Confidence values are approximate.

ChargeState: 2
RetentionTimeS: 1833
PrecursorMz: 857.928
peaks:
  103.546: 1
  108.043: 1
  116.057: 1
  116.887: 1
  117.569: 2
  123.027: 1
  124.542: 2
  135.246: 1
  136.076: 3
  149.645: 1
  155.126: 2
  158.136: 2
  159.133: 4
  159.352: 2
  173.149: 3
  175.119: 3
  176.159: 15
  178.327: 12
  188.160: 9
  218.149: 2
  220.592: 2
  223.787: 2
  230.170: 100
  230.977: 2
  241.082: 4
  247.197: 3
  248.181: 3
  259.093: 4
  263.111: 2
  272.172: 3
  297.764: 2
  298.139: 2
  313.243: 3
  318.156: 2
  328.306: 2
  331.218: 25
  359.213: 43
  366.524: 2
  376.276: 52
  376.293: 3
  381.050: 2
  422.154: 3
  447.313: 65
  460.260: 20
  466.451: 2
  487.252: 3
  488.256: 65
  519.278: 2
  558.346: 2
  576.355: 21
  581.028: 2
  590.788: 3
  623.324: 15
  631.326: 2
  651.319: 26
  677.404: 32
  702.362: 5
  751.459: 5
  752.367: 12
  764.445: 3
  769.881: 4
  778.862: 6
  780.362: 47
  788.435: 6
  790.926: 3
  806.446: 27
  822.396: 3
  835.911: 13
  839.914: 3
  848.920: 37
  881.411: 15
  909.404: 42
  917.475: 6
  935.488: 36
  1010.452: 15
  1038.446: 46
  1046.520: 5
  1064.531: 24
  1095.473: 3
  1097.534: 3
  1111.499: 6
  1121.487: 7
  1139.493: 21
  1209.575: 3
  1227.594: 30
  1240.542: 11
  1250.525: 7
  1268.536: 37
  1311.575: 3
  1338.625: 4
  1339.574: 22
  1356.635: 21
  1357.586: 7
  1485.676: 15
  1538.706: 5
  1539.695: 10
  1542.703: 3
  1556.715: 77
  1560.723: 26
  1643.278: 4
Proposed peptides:
* (+229.16)-EQ(+0.98)YEEETEAK(+229.16): 99%
Intensity explained: 76%; Bonds covered: 9 of 9; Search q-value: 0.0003; Protein match: Myosin-7 (Myh7, Q91Z83); Location: 1345-1354; Precursor neutral mass: 1713.841 Da; Order not shown by the fragments: none
Marked peaks:
* 136.076 = imm(Y)
* 230.170 = cleaved tag
* 241.082 = int. EE-H2O
* 259.093 = int. EE
* 331.218 = a1+
* 359.213 = b1+
* 376.276 = y1+
* 422.154 = int. Q(+0.98)YE
* 447.313 = y2+
* 460.260 = a2+
* 488.256 = b2+
* 558.346 = y3-H2O+
* 576.355 = y3+
* 623.324 = a3+
* 651.319 = b3+
* 677.404 = y4+
* 752.367 = a4+
* 780.362 = b4+
* 788.435 = y5-H2O+
* 806.446 = y5+
* 848.920 = p-H2O++
* 881.411 = a5+
* 909.404 = b5+
* 917.475 = y6-H2O+
* 935.488 = y6+
* 1010.452 = a6+
* 1038.446 = b6+
* 1046.520 = y7-H2O+
* 1064.531 = y7+
* 1111.499 = a7+
* 1121.487 = b7-H2O+
* 1139.493 = b7+
* 1209.575 = y8-H2O+
* 1227.594 = y8+
* 1240.542 = a8+
* 1250.525 = b8-H2O+
* 1268.536 = b8+
* 1311.575 = a9+
* 1338.625 = y9-H2O+
* 1339.574 = b9+
* 1356.635 = y9+

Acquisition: Biological source: Mus musculus. The study asks how the natural compound Corylin delays aging in mice, using proteome, phosphoproteome and lysine acetylome profiling of quadriceps, kidney and liver from male and female mice. Young, aged, and aged Corylin-treated mice are compared, with samples multiplexed by TMT 10-plex labeling alongside a pooled reference channel. These runs are the phosphoproteome part. Sample details: strain: C57BL/6J; material: quadriceps muscle; extract: TiO2 phosphopeptide enrichment (acetyl-lysine flow-through); sex: male; mixed groups: young, aged, aged + Corylin, pooled reference. Peptides were produced with trypsin as the protease. Instrument for these spectra: Orbitrap Fusion Lumos.